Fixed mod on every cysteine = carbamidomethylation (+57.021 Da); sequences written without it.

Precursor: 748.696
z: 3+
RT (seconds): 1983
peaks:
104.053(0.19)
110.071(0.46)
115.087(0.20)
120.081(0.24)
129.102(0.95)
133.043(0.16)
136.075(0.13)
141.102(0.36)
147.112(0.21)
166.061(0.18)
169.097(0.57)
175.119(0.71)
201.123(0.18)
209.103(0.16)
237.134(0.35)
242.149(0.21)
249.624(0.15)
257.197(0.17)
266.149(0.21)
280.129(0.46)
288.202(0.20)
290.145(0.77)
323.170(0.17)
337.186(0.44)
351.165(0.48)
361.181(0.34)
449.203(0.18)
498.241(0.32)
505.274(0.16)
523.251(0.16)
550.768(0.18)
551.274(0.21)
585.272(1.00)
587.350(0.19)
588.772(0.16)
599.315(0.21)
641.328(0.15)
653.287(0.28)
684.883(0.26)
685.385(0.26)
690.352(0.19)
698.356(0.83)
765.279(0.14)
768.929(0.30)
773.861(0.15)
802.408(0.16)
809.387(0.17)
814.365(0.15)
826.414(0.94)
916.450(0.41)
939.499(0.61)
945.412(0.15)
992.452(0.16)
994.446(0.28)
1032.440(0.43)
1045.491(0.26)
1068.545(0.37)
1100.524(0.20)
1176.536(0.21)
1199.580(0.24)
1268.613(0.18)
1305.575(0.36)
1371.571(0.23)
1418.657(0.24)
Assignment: KKMEGDLNEMEIQLSHAN(deam)R
Chance of being right: 99%
PTMs: deamidation on N18
Calculated mass: 2243.0675 Da
Intensity explained: 58%
Cleavages seen: 13 of 18
Matched peaks:
- 175.119: y1
- 290.145: y2
- 361.181: y3
- 498.241: y4
- 249.624: y4²⁺
- 585.272: y5
- 698.356: y6
- 826.414: y7
- 939.499: y8
- 1068.545: y9
- 1199.580: y10
- 994.446: y17²⁺
- 257.197: b2
- 129.102: b2²⁺
- 802.408: b7
- 916.450: b8
- 1045.491: b9
- 523.251: b9²⁺
- 1176.536: b10
- 588.772: b10²⁺
- 1305.575: b11
- 653.287: b11²⁺
- 1418.657: b12
- 773.861: b13²⁺
- 809.387: y7-NH3
- 201.123: int LS
- 209.103: int HA
- 242.149: int IQ
- 104.053: M immonium
- 110.071: H immonium

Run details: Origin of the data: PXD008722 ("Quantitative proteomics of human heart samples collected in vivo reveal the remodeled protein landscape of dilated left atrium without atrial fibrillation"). This sample is of Homo sapiens origin. The sample: material: right atrium biopsy; clinical group: mitral valve regurgitation; fraction: 12. The enzyme used for digestion was trypsin. The peptide ions were fragmented by HCD; the mass spectrometer was Q Exactive.